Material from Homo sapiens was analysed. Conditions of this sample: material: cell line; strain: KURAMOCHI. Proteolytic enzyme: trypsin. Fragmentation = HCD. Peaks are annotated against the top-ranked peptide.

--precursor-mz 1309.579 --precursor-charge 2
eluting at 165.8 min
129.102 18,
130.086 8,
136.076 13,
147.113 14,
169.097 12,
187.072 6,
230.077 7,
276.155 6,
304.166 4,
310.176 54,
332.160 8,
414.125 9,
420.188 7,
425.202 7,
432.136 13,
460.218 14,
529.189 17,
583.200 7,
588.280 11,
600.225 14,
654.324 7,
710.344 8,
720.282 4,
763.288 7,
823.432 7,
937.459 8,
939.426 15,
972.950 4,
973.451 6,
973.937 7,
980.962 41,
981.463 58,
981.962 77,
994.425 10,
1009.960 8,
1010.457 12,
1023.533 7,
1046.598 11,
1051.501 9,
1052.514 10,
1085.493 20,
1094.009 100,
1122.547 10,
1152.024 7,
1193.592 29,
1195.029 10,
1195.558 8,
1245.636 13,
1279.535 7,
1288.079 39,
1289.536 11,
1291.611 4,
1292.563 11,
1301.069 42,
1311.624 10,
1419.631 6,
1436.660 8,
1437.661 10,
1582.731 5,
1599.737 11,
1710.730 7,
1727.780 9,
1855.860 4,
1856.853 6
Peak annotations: 1094.009 (y(18)^2); 310.176 (y(2)); 1301.069 (parent-17^2); 1193.592 (y(10)); 1085.493 (y(18)-17^2); 129.102 (y(1)-18); 529.189 (b(5)); 147.113 (y(1)); 460.218 (internal PAYQ); 600.225 (b(6)); 432.136 (b(4)); 136.076 (imm. Y); 169.097 (internal PA); 1010.457 (y(16)^2 M+1); 1599.737 (y(13)); 588.280 (internal PAYQQ); 1195.029 (y(20)^2); 1122.547 (y(9)); 1437.661 (y(12) M+1); 414.125 (b(4)-18); 1051.501 (y(8)); 1727.780 (y(14)); 710.344 (y(5)); 1009.960 (y(16)^2); 332.160 (internal PAY); 937.459 (y(7)); 1436.660 (y(12)); 130.086 (y(1)-17); 763.288 (b(7)); 230.077 (b(2)); 420.188 (internal YQQ); 425.202 (y(3)); 823.432 (y(6)); 1856.853 (y(15) M+1); 187.072 (internal DA); 1419.631 (y(12)-17); 1582.731 (y(13)-17); 1855.860 (y(15))
ID: (+43.01)-GESDPAYQQYQDAANNLREDYK
Est. probability: 0.99
PTMs: carbamylation on the N-terminus
Molecular formula: C110H160N32O43
Theoretical neutral mass: 2617.1317 Da
Intensity explained: 59%
Bond coverage: 17 of 21
Protein match: Protein disulfide-isomerase A4 (PDIA4, P13667)
Taxon: Homo sapiens
Neutral mass: 2617.143 Da
Order not shown by the fragments: G1-E2, S3-D4, Q11-D12, R18-E19